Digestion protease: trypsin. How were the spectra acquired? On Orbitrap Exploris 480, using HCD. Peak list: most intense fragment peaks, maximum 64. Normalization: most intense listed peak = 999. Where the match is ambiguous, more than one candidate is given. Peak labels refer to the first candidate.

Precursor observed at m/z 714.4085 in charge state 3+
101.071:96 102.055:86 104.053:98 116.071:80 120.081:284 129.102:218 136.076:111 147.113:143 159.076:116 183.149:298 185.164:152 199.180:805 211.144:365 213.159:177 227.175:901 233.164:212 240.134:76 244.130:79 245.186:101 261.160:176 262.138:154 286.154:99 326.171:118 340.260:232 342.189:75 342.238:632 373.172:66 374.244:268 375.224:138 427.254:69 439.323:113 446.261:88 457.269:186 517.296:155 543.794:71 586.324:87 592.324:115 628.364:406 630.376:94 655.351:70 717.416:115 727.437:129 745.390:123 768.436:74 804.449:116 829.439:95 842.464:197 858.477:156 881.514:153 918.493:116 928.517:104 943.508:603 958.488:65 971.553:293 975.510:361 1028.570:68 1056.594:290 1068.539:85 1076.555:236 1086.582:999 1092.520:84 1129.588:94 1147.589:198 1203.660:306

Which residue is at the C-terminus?
Lysine, symbol K.

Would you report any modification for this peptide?
Modifications to report: none.

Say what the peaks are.
m/z 147.113: y1
m/z 262.138: y2
m/z 375.224: y3
m/z 446.261: y4
m/z 517.296: y5
m/z 630.376: y6
m/z 717.416: y7
m/z 804.449: y8
m/z 918.493: y9
m/z 975.510: y10
m/z 1076.555: y11
m/z 1147.589: y12
m/z 227.175: b2
m/z 340.260: b3
m/z 439.323: b4
m/z 881.514: b8
m/z 129.102: y1-H2O
m/z 244.130: y2-H2O
m/z 958.488: y10-NH3
m/z 1129.588: y12-H2O
m/z 199.180: a2
m/z 427.254: internal-IVVD
m/z 104.053: imm. M

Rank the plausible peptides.
LIIVVDPMLATGNSSIAAIDK
Conf.: 0.90
Other contenders: none

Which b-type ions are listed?
b2, b3, b4 and b8.